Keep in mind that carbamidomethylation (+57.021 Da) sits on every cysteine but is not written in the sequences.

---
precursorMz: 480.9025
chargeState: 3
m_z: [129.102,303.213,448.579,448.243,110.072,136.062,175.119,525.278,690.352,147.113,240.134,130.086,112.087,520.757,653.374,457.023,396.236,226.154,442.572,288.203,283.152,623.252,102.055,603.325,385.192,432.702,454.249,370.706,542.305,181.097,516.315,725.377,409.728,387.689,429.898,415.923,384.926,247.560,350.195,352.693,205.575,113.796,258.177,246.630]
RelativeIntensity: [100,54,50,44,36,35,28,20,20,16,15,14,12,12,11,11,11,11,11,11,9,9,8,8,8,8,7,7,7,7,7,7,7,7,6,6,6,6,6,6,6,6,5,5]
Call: RGS[Phospho]LEKSQGDKR 99%
PTMs: phosphorylation on S3 | Formula: C54H98N21O23P | Calculated monoisotopic mass: 1439.6882 Da | Error: -1.8 ppm | Bond coverage: 5 of 11
Interpreted peaks: 102.055 imm(E), 112.087 imm(R-NH3), 175.119 y1, 283.152 b3-H3PO4, 303.213 y2, 370.706 b7-H3PO4++, 396.236 b4-H3PO4, 409.728 y7++, 448.243 precursor-H3PO4+++, 448.579 precursor-H3PO4+++ iso1, 520.757 b10-H3PO4++, 525.278 b5-H3PO4, 603.325 y5, 623.252 b5, 653.374 b6-H3PO4, 690.352 y6

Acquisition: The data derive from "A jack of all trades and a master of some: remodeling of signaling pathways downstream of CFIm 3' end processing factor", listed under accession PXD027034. Taxonomy: Homo sapiens. Data acquired on Q Exactive HF.